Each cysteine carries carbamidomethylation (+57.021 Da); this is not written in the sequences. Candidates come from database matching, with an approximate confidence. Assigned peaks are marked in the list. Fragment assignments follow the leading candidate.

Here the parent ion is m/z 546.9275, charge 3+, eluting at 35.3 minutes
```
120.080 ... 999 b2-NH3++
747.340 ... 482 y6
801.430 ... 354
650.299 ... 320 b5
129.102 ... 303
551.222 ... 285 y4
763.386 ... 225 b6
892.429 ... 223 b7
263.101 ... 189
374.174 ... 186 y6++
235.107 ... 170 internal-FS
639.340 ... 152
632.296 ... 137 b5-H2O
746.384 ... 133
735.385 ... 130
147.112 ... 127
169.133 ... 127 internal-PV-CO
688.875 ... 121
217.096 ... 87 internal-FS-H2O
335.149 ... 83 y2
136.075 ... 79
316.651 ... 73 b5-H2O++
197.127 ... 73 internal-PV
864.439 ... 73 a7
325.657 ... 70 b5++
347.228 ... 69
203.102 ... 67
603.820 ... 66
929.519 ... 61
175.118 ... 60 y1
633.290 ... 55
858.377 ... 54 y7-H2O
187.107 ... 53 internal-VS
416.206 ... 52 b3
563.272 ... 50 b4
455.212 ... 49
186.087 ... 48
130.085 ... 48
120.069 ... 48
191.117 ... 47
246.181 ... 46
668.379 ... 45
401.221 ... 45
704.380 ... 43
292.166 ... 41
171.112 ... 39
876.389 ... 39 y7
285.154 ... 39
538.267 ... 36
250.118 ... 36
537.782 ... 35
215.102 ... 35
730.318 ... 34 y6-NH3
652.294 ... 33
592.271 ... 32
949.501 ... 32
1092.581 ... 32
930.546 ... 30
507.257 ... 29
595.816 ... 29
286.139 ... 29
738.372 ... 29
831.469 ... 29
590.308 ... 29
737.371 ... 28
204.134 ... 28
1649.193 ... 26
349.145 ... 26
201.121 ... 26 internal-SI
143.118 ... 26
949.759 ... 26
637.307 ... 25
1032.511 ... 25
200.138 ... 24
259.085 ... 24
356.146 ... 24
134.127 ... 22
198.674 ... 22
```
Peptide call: RVCFSIEPVSECR, probability 99%
Modifications: only the fixed ones | Monoisotopic mass: 1637.7654 Da | Backbone bonds with an ion: 8 of 12 | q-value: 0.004 | Specificity: one end was not made by the enzyme | Residues whose order the peaks leave open: R1-C3, P8-V9, S10-E11

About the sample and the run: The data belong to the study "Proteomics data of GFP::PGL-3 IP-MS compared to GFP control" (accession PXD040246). In terms of species, the sample is from Caenorhabditis elegans. Conditions of this sample: material: embryos; treatment: heat stress (26 °C); extract: GFP-Trap immunoprecipitation. Digestion enzyme: trypsin. Recorded with HCD fragmentation (instrument: Orbitrap Exploris 480).